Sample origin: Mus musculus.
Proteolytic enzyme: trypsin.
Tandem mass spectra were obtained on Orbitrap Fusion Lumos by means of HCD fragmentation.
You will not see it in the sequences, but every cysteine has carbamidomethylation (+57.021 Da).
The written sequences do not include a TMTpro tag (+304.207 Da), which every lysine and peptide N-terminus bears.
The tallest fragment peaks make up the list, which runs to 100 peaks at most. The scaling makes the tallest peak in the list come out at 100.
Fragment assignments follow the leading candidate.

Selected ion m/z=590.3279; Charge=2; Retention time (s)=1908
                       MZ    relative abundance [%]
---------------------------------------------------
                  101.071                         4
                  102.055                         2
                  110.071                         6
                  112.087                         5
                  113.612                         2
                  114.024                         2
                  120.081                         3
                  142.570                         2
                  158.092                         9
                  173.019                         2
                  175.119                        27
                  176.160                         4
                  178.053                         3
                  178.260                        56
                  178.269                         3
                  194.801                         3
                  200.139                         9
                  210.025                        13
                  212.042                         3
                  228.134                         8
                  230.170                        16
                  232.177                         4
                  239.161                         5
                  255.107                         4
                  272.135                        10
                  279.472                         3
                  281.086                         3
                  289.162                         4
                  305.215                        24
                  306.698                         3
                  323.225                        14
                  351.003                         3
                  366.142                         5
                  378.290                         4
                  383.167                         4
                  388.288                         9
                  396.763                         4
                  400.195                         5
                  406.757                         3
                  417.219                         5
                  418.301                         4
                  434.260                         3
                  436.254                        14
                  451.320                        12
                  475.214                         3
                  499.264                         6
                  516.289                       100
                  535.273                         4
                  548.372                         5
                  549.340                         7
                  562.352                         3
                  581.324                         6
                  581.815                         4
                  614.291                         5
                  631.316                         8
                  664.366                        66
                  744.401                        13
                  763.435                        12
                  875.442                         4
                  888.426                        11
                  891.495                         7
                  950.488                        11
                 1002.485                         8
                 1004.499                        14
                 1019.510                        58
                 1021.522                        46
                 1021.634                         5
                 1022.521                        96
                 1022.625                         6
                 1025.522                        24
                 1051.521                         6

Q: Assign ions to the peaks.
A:
175.119,y1 +R
289.162,y2 +N
417.219,y3 +Q
516.289,y4 +V
631.316,y5 +D
744.401,y6 +I
436.254,b1 +M
549.340,b2 +I
664.366,b3 +D
763.435,b4 +V
891.495,b5 +Q
158.092,y1-NH3
272.135,y2-NH3
400.195,y3-NH3
499.264,y4-NH3
614.291,y5-NH3
581.324,precursor-H2O^2
581.815,precursor-NH3^2
101.071,immonium Q
112.087,immonium R-NH3
305.215,intact tag

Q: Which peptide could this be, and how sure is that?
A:
- MIDVQNR (high)